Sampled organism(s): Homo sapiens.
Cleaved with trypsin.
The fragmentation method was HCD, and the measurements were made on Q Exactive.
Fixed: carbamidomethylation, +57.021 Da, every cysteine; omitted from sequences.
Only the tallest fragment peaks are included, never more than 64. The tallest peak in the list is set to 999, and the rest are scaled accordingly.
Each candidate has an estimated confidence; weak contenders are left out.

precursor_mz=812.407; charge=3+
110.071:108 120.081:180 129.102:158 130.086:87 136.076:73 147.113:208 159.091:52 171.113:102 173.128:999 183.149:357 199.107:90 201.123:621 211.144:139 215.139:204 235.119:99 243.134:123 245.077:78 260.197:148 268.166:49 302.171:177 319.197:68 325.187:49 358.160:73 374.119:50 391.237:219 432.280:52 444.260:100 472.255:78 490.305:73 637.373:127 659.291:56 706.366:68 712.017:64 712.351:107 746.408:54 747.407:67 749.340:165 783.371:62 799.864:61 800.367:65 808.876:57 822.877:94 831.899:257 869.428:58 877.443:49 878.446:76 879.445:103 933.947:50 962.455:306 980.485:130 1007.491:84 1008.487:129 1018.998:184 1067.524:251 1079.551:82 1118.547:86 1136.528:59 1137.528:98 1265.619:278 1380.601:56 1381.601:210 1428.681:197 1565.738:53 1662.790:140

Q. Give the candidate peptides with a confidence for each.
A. SITPLGGFPHYGEVNNDFVMLK 99%

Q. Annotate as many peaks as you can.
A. immonium H (110.071), immonium F (120.081), y1-18 (129.102), y1-17 (130.086), immonium Y (136.076), y1 (147.113), int(LG) (171.113), a2 (173.128), int(PL-28) (183.149), int(TP) (199.107), b2 (201.123), int(PL) (211.144), int(IT) (215.139), int(PH) (235.119), y2 (260.197), int(PLG) (268.166), b3 (302.171), int(PLGG) (325.187), y3 (391.237), int(PLGGF) (472.255), y4 (490.305), y5 (637.373), y19^3+ (712.017), y19^3+ M+1 (712.351), y13^2+ (783.371), y14^2+ (831.899), y16^2+ (933.947), y17^2+ (962.455), y8 (980.485), y18^2+ (1018.998), y19^2+ (1067.524), y9 (1079.551), y11 (1265.619), y12 (1428.681), y13 (1565.738), y14 (1662.790)
Further peaks fit a co-eluting peptide: LEDEEEMNAELTAK (2+, m/z 811.37): b2 (243.134), y3 (319.197), b3 (358.160), y4 (432.280), y7 (746.408), y8 (877.443)